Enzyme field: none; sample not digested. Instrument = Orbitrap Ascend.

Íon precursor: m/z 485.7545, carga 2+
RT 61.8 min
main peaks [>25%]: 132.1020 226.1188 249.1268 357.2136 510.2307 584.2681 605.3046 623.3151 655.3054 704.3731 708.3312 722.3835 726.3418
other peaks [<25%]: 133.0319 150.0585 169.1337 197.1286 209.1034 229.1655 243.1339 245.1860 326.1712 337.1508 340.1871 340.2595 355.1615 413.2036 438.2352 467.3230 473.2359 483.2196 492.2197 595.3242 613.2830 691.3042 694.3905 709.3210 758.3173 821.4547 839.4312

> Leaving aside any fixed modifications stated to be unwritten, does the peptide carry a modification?
None to report.

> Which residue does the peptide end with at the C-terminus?
M, that is, methionine.

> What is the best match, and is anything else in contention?
HAEATIVVM
Estimated confidence: 99%
Not ruled out: none found

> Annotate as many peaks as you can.
| m/z | ion |
|---|---|
| 150.0585 | y1 |
| 209.1034 | b2 |
| 249.1268 | y2 |
| 492.2197 | b5-H2O |
| 510.2307 | b5 |
| 595.3242 | a6 |
| 605.3046 | b6-H2O |
| 623.3151 | b6 |
| 694.3905 | a7 |
| 704.3731 | b7-H2O |
| 722.3835 | b7 |
| 821.4547 | b8 |

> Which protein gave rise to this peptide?
Ras-related protein Rab-25 (RAB25, P57735), residues 113 to 121.

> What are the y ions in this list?
y1 and y2.

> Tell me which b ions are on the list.
b2, b5, b6, b7 and b8.

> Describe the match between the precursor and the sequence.
The m/z calculates to 485.7550, so the error is -0.9 ppm.